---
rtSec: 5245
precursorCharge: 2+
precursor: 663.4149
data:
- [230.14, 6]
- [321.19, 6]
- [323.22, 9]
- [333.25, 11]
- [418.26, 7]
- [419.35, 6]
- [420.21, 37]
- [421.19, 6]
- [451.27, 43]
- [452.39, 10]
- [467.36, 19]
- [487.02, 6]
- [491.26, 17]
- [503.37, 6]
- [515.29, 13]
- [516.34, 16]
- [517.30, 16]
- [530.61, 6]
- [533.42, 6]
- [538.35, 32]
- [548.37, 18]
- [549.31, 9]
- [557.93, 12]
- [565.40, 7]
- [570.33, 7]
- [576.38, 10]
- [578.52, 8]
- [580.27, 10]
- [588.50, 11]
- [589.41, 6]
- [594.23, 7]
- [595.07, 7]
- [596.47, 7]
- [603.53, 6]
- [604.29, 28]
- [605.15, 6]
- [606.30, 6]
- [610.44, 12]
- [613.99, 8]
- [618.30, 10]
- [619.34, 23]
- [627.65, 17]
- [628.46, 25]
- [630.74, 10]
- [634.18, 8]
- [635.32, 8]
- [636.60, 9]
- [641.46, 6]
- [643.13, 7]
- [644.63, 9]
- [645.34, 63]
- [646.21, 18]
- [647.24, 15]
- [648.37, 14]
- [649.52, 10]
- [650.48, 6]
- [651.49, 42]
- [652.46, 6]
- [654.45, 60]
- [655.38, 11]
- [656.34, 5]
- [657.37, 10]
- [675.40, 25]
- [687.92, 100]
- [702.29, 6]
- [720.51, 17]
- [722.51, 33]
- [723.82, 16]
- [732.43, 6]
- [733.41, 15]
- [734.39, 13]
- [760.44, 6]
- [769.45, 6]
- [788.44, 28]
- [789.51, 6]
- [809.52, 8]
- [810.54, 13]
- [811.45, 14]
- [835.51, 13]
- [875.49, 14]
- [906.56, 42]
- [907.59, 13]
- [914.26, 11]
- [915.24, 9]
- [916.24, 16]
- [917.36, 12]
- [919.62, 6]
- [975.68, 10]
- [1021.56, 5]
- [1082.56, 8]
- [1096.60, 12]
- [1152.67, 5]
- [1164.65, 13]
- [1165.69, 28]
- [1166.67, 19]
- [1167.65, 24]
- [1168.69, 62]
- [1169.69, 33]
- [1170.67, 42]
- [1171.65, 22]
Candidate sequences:
1. (+304.21)-DALALSK(+304.21) - 98%
Theoretical neutral mass: 1324.8211 Da
Precursor mass error: -4.4 ppm
Explained intensity: 31%
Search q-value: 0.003
Organism: Homo sapiens
Fragment ions: 418.26 (y5++); 420.21 (b1); 421.19 (b1 isotope); 451.27 (y1); 452.39 (y1 isotope); 491.26 (b2); 538.35 (y2); 576.38 (a3); 604.29 (b3); 605.15 (b3 isotope); 651.49 (y3); 652.46 (y3 isotope); 654.45 (precursor-H2O++); 657.37 (b4-H2O); 675.40 (b4); 722.51 (y4); 760.44 (a5); 788.44 (b5); 789.51 (b5 isotope); 835.51 (y5); 875.49 (b6); 906.56 (y6); 907.59 (y6 isotope)

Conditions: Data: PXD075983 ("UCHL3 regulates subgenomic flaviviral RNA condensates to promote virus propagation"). Species sampled: Homo sapiens. Sample conditions: strain: HEK293; material: streptavidin pulldown of cell lysate; extract: biotinylated proteins (BASU proximity labelling, streptavidin enrichment); mixed conditions: ZIKV sfRNA-BoxB or control RNA motif, Zika virus or mock infection. Protein cleavage by trypsin. Which instrument and fragmentation? Q Exactive HF and CID. Fragment masses are of low resolution, good to about 0.5 m/z.